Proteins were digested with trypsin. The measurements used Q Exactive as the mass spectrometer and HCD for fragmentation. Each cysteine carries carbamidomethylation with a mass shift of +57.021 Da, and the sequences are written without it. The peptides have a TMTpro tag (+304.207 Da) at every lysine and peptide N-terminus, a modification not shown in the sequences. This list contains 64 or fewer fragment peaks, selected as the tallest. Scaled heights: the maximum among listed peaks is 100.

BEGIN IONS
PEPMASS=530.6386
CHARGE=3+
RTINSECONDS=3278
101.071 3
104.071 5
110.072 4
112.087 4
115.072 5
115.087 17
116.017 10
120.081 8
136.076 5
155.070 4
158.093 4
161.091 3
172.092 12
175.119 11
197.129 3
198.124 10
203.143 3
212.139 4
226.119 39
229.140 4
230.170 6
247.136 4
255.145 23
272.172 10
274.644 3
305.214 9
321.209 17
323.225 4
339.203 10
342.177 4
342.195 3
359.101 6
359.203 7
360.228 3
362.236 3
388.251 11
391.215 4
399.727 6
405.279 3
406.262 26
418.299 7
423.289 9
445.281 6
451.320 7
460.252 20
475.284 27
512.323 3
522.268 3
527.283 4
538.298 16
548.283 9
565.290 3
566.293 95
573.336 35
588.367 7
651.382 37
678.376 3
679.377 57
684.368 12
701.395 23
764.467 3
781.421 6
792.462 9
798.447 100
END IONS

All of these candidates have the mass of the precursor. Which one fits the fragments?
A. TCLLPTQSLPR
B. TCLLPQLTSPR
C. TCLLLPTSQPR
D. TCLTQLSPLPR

Answer B: TCLLPQLTSPR.

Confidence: very high
Assigned peaks:
* 175.119 = y1+
* 272.172 = y2+
* 359.203 = y3+
* 460.252 = y4+
* 573.336 = y5+
* 701.395 = y6+
* 798.447 = y7+
* 399.727 = y7++
* 406.262 = b1+
* 566.293 = b2+
* 679.377 = b3+
* 792.462 = b4+
* 158.093 = y1-NH3+
* 255.145 = y2-NH3+
* 342.177 = y3-NH3+
* 684.368 = y6-NH3+
* 342.195 = y6-H2O++
* 781.421 = y7-NH3+
* 391.215 = y7-NH3++
* 548.283 = b2-H2O+
* 538.298 = a2+
* 651.382 = a3+
* 764.467 = a4+
* 198.124 = int(PQ-CO)
* 226.119 = int(PQ)
* 339.203 = int(LPQ)
* 527.283 = int(PQLTS)
* 101.071 = immonium Q
* 112.087 = immonium R-NH3
* 305.214 = tag ion